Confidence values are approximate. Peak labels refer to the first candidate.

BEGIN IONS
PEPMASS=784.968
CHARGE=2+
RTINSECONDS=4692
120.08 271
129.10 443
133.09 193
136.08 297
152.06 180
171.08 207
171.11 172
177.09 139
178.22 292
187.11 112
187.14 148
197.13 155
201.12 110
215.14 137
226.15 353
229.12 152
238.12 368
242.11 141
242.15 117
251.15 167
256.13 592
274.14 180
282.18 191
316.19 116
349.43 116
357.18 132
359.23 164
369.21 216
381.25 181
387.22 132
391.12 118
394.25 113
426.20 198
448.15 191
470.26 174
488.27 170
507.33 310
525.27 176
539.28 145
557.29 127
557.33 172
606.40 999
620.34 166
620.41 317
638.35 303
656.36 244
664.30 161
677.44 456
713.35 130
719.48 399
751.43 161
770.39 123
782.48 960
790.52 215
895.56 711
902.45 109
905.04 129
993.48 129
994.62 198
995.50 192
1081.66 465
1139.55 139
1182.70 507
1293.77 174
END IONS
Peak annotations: 177.09 y2, 557.33 y6, 782.48 y8, 895.56 y9, 994.62 y10, 1081.66 y11, 1182.70 y12, 274.14 b3, 387.22 b4, 488.27 b5, 1293.77 b13, 256.13 b3-H2O, 369.21 b4-H2O, 470.26 b5-H2O, 557.29 b6-H2O, 656.36 b7-H2O, 359.23 a4, 282.18 PAL internal, 316.19 TTI internal, 381.25 PALV internal, 394.25 PKPA internal, 507.33 PKPAL internal, 606.40 PKPALV internal
Peptide candidates:
1. ATTITSVLPKPALVAS | 0.99
Mods: none
Formula: C71H125N17O22
Theoretical neutral mass: 1567.9185 Da
Bonds covered: 9 of 15
Neutral mass: 1567.921 Da

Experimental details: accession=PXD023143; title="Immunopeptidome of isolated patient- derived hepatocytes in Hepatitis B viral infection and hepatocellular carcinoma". The sample was prepared from Homo sapiens. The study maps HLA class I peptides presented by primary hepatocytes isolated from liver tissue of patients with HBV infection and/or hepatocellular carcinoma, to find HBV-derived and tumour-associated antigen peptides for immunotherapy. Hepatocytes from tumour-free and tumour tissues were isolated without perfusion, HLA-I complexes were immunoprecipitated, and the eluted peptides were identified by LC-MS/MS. No protease was used to prepare these peptides. Fragmentation by HCD; spectra measured on Orbitrap Fusion Lumos.